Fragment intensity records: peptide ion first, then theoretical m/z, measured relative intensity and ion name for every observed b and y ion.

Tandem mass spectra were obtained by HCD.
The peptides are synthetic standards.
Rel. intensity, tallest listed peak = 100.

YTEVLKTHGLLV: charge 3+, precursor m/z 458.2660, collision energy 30
[118.086,100%] [y1];
[231.170,31%] [y2];
[265.118,28%] [b2];
[515.272,28%] [b9²⁺];
[571.814,20%] [b10²⁺];
[605.364,19%] [y11²⁺];
[394.161,16%] [b3];
[880.561,10%] [y8];
[767.477,9%] [y7];
[493.229,8%] [b4];
[554.840,6%] [y10²⁺];
[486.761,4%] [b8²⁺];
[639.382,4%] [y6]

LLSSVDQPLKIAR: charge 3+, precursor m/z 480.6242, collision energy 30
[607.349,100%] [y11²⁺];
[697.472,36%] [y6];
[227.175,20%] [b2];
[563.833,18%] [y10²⁺];
[663.891,15%] [y12²⁺];
[520.317,14%] [y9²⁺];
[470.782,12%] [y8²⁺];
[940.557,11%] [y8];
[825.531,7%] [y7];
[359.240,6%] [y3];
[246.156,5%] [y2];
[349.240,5%] [y6²⁺];
[487.335,5%] [y4];
[175.119,4%] [y1];
[413.269,4%] [y7²⁺];
[600.419,4%] [y5];
[314.207,2%] [b3];
[1039.626,2%] [y9]

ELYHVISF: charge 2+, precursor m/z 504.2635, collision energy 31
[166.086,100%] [y1];
[253.118,70%] [y2];
[642.325,44%] [b5];
[543.256,34%] [b4];
[755.409,7%] [b6]

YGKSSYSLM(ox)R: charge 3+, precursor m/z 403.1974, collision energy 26
[522.270,100%] [y4];
[435.238,56%] [y3];
[522.761,45%] [y9²⁺];
[322.154,40%] [y2];
[859.398,23%] [y7];
[686.314,11%] [b6];
[175.119,10%] [y1];
[261.639,10%] [y4²⁺];
[685.334,10%] [y5];
[773.346,9%] [b7];
[218.123,7%] [y3²⁺];
[772.366,7%] [y6];
[494.250,6%] [y8²⁺];
[387.177,5%] [b7²⁺];
[221.092,2%] [b2];
[343.171,2%] [y5²⁺];
[343.661,2%] [b6²⁺];
[349.187,2%] [b3]